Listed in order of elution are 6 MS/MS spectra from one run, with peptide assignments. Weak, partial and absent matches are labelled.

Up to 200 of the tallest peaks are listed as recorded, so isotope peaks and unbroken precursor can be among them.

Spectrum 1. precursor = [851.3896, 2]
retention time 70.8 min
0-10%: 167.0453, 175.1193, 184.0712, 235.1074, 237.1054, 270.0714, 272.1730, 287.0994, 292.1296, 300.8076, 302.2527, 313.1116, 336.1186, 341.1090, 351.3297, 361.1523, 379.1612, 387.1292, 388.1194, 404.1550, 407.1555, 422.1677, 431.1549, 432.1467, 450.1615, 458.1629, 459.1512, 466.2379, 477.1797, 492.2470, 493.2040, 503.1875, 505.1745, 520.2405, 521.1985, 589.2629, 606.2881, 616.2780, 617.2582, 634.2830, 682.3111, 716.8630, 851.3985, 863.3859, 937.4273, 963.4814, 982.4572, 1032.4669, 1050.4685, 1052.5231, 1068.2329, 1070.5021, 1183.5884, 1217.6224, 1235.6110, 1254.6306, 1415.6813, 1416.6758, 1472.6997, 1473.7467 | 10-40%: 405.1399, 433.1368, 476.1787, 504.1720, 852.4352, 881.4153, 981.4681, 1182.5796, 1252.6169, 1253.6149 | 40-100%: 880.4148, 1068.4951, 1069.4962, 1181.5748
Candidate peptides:
1. NN[Deamidated]GYAISTPTSEQYR (prob. 98%)
Molecular formula: C72H108N20O28; Calculated mass: 1700.7642 Da; Share of listed intensity explained: 72%; Observed mass: 1700.765 Da
Marked peaks:
175.1193: y1
235.1074: internal-YA
270.0714: b3-NH3
287.0994: b3
292.1296: internal-QY
336.1186: internal-N[Deamidated]GY
407.1555: internal-N[Deamidated]GYA
422.1677: a4
432.1467: b4-H2O
433.1368: b4-NH3
450.1615: b4
466.2379: y3
493.2040: a5
503.1875: b5-H2O
504.1720: b5-NH3
505.1745: b5-NH3 iso1
521.1985: b5
606.2881: a6
616.2780: b6-H2O
617.2582: b6-NH3
634.2830: b6
682.3111: y5
863.3859: y7-NH3
880.4148: y7
881.4153: y7 iso1
981.4681: y8
1068.4951: y9
1069.4962: y9 iso1
1070.5021: y9 iso2
1181.5748: y10
1182.5796: y10 iso1
1183.5884: y10 iso2
1252.6169: y11
1253.6149: y11 iso1
1415.6813: y12
1416.6758: y12 iso1
1472.6997: y13

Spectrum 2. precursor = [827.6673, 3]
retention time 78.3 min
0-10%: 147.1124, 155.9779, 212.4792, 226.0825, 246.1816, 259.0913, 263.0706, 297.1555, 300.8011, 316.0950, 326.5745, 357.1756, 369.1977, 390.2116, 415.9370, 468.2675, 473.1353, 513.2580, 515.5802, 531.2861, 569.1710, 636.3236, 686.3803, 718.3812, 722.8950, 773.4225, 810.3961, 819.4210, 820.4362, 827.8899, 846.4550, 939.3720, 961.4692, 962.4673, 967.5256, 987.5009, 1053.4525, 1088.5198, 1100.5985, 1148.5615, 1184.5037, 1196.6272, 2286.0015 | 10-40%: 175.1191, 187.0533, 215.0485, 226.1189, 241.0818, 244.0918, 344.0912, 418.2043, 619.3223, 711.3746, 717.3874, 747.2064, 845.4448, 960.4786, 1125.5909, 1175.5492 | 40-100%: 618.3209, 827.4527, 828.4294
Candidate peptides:
1. C[Pyro-carbamidomethyl]AEENC[Carbamidomethyl]FM[Oxidation]HQSQDQVSLNER (prob. 70%)
2. none of these (prob. 30%)
Observed mass: 2479.980 Da
Marked peaks:
175.1191: y1
187.0533: a2
215.0485: b2
226.0825: internal-EN-H2O
241.0818: internal-EE-H2O
244.0918: internal-EN
259.0913: internal-EE
316.0950: a3
344.0912: b3
357.1756: internal-LNE
418.2043: y3
473.1353: b4
531.2861: y4
569.1710: b5-H2O
618.3209: y5
619.3223: y5 iso1
717.3874: y6
747.2064: b6
845.4448: y7
846.4550: y7 iso1
960.4786: y8
1088.5198: y9

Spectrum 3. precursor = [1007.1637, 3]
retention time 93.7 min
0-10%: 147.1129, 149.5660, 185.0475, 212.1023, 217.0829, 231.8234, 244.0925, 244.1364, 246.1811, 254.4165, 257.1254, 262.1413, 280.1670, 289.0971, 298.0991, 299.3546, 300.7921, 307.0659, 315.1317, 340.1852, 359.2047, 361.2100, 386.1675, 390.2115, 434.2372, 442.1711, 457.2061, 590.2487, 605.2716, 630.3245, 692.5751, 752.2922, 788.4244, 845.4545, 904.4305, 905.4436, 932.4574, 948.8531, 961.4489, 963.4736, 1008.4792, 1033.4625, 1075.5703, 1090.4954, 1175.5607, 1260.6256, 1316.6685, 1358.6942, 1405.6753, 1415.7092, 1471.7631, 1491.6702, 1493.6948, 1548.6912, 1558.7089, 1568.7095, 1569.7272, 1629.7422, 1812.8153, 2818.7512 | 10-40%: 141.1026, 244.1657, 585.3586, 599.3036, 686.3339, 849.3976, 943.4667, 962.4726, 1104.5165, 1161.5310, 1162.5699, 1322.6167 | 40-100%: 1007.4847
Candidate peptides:
1. KTFPTVNPSTGEVIC[Carbamidomethyl]QVAEGNK[Carbamidomethyl]EDVDK (prob. 60%)
2. KTFPTVNPSTGEVIC[Carbamidomethyl]QVAE[Carbamidomethyl]GNKEDVDK (prob. 5%)
3. none of these (prob. 35%)
The fragments leave the site open.
Observed mass: 3018.469 Da
Marked peaks for the first candidate:
147.1129: y1
262.1413: y2
359.2047: b3-H2O
361.2100: y3
434.2372: b8-H2O^2+
605.2716: y5
630.3245: b12^2+
686.3339: y12-NH3^2+
788.4244: b7
904.4305: y7
943.4667: y8-H2O
961.4489: y8
1090.4954: y9
1161.5310: y10
1260.6256: y11
1358.6942: b13
1471.7631: b14
1548.6912: y13

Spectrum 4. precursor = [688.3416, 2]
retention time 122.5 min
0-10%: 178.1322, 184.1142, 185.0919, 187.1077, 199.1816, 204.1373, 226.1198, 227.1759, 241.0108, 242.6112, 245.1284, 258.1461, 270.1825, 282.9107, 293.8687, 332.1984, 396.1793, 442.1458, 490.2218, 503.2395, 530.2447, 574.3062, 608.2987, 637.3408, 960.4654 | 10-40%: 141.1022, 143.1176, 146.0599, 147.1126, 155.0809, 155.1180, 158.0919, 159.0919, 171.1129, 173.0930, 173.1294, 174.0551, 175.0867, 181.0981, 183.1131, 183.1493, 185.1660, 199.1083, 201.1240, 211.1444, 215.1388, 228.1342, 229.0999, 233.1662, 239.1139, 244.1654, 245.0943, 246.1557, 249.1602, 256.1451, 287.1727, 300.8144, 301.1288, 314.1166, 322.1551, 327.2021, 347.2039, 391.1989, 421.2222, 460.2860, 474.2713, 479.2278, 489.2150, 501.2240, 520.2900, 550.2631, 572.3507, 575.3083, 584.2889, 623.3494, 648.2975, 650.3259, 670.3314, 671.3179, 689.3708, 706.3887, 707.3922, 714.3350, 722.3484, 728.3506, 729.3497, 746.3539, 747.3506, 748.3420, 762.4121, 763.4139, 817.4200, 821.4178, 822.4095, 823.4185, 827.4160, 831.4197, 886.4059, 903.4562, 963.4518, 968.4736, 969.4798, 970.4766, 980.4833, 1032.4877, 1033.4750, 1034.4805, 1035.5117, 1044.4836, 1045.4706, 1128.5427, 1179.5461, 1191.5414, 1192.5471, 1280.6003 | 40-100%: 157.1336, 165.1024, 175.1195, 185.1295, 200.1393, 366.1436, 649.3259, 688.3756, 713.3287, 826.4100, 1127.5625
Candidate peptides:
1. AIFW[Dioxidation]IEYVM[Oxidation]R (prob. 90%)
Molecular formula: C65H94N14O17S; Calculated mass: 1374.6642 Da; Share of listed intensity explained: 27%; Observed mass: 1374.669 Da
Marked peaks:
157.1336: a2
158.0919: y1-NH3
159.0919: imm W
175.1195: y1
185.1295: b2
322.1551: y2
332.1984: b3
421.2222: y3
479.2278: internal-IFW[Dioxidation]
520.2900: y4-CH4SO
550.2631: b4
584.2889: y4
713.3287: y5
714.3350: y5 iso1
762.4121: y6-CH4SO
763.4139: y6-CH4SO iso1
826.4100: y6
827.4160: y6 iso1
980.4833: y7-CH4SO
1044.4836: y7
1191.5414: y8
1192.5471: y8 iso1

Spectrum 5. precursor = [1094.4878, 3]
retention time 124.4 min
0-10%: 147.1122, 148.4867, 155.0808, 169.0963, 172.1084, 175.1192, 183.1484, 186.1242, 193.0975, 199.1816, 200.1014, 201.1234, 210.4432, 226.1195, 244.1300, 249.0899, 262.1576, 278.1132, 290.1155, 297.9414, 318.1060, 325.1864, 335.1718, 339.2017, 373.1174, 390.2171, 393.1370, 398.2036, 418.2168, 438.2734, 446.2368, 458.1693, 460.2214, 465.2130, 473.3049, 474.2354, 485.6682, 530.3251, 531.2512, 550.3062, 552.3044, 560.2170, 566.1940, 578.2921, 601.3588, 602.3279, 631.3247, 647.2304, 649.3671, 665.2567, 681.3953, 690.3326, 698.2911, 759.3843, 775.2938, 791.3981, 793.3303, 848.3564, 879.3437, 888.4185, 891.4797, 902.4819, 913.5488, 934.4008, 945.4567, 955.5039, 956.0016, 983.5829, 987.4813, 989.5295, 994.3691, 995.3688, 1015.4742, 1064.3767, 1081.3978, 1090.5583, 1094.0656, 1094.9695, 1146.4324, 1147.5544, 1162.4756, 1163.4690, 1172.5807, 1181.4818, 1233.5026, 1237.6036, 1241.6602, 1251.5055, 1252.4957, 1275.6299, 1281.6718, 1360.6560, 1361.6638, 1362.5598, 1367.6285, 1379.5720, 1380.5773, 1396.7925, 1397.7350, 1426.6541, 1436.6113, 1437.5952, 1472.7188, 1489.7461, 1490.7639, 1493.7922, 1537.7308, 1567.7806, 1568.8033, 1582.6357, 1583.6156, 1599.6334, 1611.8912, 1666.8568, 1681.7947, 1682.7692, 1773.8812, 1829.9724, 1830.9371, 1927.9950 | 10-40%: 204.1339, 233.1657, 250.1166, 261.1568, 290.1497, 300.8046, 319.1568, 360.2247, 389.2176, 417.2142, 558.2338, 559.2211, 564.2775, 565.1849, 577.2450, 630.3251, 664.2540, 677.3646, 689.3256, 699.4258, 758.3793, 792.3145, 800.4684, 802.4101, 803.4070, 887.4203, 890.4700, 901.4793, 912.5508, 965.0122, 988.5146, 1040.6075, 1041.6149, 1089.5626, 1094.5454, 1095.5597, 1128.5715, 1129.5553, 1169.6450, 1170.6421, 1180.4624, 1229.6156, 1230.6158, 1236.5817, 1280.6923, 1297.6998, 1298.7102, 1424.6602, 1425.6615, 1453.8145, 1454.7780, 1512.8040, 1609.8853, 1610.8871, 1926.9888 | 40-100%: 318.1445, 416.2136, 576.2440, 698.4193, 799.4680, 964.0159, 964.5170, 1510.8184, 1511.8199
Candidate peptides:
1. NYDGDVQSDSVAQGYGSLGMM[Oxidation]TSVLIC[Carbamidomethyl]PDGK via the M+1 peak (prob. 85%)
2. NYDGDVQSDSVAQGYGSLGM[Oxidation]MTSVLIC[Carbamidomethyl]PDGK via the M+1 peak (prob. 10%)
The fragments leave the site open.
Molecular formula: C136H214N36O52S3; Calculated mass: 3279.4370 Da; Share of listed intensity explained: 30%; Observed mass: 3280.442 Da (M+1 peak)
Marked peaks for the first candidate:
147.1122: y1
186.1242: y2-H2O
204.1339: y2
250.1166: a2
278.1132: b2
319.1568: y3
373.1174: internal-C[Carbamidomethyl]PD
393.1370: b3
398.2036: y4-H2O
416.2136: y4
558.2338: y5-H2O
559.2211: y5-NH3
565.1849: b5
576.2440: y5
577.2450: y5 iso1
647.2304: b6-NH3
664.2540: b6
665.2567: b6 iso1
689.3256: y6
690.3326: y6 iso1
775.2938: b7-NH3
792.3145: b7
802.4101: y7
803.4070: y7 iso1
879.3437: b8
901.4793: y8
902.4819: y8 iso1
988.5146: y9
994.3691: b9
995.3688: b9 iso1
1015.4742: y19^2+
1064.3767: b10-NH3
1081.3978: b10
1089.5626: y10
1090.5583: y10 iso1
1162.4756: b11-H2O
1163.4690: b11-H2O iso1
1180.4624: b11
1233.5026: b12-H2O
1236.5817: y11
1251.5055: b12
1360.6560: y13-CH4SO
1361.6638: y13-CH4SO iso1
1362.5598: b13-NH3
1367.6285: y12
1379.5720: b13
1380.5773: b13 iso1
1424.6602: y13
1425.6615: y13 iso1
1426.6541: y13 iso2
1436.6113: b14
1537.7308: y14
1582.6357: b15-NH3
1599.6334: b15
1681.7947: y16

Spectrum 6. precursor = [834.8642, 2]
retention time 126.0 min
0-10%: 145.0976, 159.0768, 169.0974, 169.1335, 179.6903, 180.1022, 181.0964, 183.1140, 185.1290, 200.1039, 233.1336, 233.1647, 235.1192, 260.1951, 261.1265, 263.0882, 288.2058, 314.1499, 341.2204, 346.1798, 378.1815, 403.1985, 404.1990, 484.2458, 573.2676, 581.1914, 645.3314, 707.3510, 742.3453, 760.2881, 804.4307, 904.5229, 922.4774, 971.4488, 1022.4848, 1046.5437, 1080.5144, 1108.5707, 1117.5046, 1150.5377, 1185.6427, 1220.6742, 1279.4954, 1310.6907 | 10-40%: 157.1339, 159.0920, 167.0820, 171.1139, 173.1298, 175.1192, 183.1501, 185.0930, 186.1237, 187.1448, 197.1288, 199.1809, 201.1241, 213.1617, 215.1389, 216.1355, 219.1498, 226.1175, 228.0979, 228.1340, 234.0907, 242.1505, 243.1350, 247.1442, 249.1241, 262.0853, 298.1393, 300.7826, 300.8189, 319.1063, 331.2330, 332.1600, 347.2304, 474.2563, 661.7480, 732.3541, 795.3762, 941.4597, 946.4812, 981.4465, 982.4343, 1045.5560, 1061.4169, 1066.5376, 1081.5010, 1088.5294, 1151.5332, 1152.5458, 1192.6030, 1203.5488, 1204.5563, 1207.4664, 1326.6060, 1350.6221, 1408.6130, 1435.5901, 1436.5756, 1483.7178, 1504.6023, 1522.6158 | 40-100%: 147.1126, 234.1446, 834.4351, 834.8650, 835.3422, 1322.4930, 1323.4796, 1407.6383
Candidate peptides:
1. TC[Carbamidomethyl]GFDFSGALEDISK plus a sodium ion in place of a proton (+21.982 Da), site not determined (prob. 90%)
Observed mass: 1667.714 Da
Marked peaks:
147.1126: y1
216.1355: y2-H2O
234.0907: a2
234.1446: y2
242.1505: internal-GAL
262.0853: b2
263.0882: b2 iso1
319.1063: b3
347.2304: y3
484.2458: y4
581.1914: b5
834.8650: prec^2+
941.4597: y9
1088.5294: y10
1203.5488: y11
1204.5563: y11 iso1
1322.4930: b12
1350.6221: y12
1407.6383: y13
1435.5901: b13
1504.6023: b14-H2O
1522.6158: b14

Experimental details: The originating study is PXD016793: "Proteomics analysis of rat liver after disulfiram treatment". Taxon: Rattus norvegicus. Sample conditions: strain: Sprague-Dawley; material: liver; treatment: none (standard diet alone); dose: 0 mg/kg body weight; medium: standard diet; time: 12 weeks. The digestion used trypsin. Mass spectrometer Q Exactive, fragmentation HCD.